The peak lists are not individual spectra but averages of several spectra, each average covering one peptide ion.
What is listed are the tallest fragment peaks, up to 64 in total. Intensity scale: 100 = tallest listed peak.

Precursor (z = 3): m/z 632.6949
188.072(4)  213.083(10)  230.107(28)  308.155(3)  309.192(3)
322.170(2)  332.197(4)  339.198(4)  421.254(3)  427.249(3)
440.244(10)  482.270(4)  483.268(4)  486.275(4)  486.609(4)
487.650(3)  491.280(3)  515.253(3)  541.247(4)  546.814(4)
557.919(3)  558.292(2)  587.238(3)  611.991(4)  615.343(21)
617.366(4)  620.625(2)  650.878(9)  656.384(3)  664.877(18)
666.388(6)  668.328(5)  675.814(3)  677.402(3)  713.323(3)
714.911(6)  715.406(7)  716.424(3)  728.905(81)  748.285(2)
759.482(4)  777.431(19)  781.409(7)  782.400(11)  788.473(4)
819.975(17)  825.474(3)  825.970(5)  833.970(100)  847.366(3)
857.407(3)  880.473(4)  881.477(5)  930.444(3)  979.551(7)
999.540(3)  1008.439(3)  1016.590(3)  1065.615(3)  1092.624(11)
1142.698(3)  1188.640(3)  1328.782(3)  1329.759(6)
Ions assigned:
  213.08 y2-NH3
  230.11 y2
  339.20 QPL internal
  440.24 y4
  482.27 b4
  546.81 b10 2+
  615.34 b11 2+
  664.88 b12 2+
  668.33 b6
  728.91 b13 2+
  777.43 b14 2+
  781.41 b7
  833.97 b15 2+
  880.47 b8
  979.55 b9
  999.54 y9-NH3
  1092.62 b10
Candidate peptides:
1. LRPDGELVVLHVQPLPN [0.99]
Modifications: none | Formula: C86H142N24O24 | Intensity explained: 64% | Bonds covered: 11 of 16

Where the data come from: The biological material was derived from Zea mays. Fragmentation technique: CID.